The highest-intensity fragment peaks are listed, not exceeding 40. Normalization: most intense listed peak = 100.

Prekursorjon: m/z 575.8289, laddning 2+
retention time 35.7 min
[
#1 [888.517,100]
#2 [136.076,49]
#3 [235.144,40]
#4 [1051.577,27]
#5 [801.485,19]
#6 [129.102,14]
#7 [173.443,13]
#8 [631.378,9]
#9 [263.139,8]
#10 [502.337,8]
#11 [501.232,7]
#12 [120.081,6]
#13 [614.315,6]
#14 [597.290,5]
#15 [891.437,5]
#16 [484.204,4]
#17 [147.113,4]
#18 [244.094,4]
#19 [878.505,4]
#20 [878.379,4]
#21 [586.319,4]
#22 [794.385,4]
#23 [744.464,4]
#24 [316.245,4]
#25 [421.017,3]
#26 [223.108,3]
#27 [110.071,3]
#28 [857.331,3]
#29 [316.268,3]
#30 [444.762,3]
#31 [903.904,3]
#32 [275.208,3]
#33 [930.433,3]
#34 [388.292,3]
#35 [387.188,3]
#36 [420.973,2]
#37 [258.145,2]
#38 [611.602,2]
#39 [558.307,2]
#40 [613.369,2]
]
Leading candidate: VYSGLENIKK (firm, 99%)
Modified residues: none; Elemental formula: C52H87N13O16; Precursor mass error: +3.4 ppm; Explained intensity: 76%; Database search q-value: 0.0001; Protein: NmrA-like family domain-containing protein 1 (NMRAL1, Q9HBL8); Observed mass: 1149.643 Da
Ion assignments: 147.113 is y1; 275.208 is y2; 388.292 is y3; 502.337 is y4; 631.378 is y5; 744.464 is y6; 801.485 is y7; 888.517 is y8; 444.762 is y8++; 1051.577 is y9; 263.139 is b2; 129.102 is y1-H2O; 613.369 is y5-H2O; 235.144 is a2; 244.094 is int EN; 258.145 is int SGL; 387.188 is int SGLE; 136.076 is imm(Y)

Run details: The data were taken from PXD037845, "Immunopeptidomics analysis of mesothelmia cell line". This one is from Homo sapiens. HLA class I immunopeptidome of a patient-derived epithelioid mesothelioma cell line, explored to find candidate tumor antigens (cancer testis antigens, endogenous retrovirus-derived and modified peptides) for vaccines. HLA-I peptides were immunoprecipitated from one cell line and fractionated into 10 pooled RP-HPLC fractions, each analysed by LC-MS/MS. No digest: the peptides were measured without adding a protease. The data come from Orbitrap Fusion.